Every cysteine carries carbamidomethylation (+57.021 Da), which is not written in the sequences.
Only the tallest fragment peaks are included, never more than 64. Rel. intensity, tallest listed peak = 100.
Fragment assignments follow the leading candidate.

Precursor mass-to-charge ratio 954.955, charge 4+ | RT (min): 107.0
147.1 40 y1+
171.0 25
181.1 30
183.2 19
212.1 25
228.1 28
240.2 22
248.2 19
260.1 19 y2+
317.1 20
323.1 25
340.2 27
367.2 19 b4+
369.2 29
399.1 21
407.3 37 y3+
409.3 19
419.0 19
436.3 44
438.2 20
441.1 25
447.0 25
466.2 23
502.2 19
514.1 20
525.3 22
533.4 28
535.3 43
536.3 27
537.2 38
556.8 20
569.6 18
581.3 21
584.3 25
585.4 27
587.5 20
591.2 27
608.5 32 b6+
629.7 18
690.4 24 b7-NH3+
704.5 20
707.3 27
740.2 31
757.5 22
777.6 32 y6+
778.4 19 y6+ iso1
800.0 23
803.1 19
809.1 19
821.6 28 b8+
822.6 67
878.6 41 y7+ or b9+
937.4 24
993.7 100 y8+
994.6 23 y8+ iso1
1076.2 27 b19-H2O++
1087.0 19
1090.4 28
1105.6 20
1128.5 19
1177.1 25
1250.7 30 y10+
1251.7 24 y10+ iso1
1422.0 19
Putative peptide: ATPPQIVNGDQYCGDYELFVEAVEQN(+0.98)TLQEFLK
How sure: 0.75
Other candidates: ATPPQIVN(+0.98)GDQYCGDYELFVEAVEQNTLQEFLK 0.05; other 0.20
The fragments leave the site open.
Neutral mass: 3815.791 Da

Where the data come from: Proteolysis was carried out with trypsin. Spectra were acquired by HCD fragmentation. Fragment tolerance: 0.5 m/z.